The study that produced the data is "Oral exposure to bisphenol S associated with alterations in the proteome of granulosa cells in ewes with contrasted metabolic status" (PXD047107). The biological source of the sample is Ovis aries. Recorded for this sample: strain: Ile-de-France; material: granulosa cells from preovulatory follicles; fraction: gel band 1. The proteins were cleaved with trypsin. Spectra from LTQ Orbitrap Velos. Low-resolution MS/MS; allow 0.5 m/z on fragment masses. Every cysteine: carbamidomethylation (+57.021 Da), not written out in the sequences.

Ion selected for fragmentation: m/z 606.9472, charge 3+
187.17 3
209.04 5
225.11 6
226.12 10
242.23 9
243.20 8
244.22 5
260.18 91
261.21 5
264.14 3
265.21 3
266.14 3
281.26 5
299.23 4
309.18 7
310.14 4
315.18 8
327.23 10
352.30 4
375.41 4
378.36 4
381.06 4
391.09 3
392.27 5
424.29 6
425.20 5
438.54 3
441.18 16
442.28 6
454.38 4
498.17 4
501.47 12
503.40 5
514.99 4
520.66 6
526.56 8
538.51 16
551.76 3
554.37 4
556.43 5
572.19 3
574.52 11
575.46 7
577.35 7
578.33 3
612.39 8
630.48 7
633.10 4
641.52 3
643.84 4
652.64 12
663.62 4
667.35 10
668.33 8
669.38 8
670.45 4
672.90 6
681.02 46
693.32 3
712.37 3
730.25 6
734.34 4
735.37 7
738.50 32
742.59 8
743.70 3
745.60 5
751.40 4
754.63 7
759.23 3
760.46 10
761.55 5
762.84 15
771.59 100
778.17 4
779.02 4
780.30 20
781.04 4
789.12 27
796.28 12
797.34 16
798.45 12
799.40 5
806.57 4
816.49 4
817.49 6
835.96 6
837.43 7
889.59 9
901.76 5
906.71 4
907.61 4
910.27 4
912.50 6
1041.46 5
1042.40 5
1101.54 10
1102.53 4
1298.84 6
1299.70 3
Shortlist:
* QNTDGNNGEEWAKDLK (99%)
Mods: none; Chemical formula: C75H115N23O30; Calculated mass: 1817.8180 Da; Intensity explained: 51%; Backbone bonds with an ion: 11 of 15; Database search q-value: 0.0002; Stretches of unproven order: Q1-N2, G8-E9, L15-K16
Peak annotations:
771.59  b14-18^2
260.18  y2
681.02  y12^2
738.50  y13^2
789.12  y14^2
441.18  b4-18
538.51  y9^2
652.64  y11^2
574.52  y5
226.12  b2-17
760.46  y6
327.23  b3-17
242.23  y2-18
889.59  y7
526.56  y14^3
742.59  y6-18
612.39  b6-18
225.11  b2-18
503.40  y4
556.43  y5-18
761.55  y6 M+1
375.41  y3
743.70  y6-18 M+1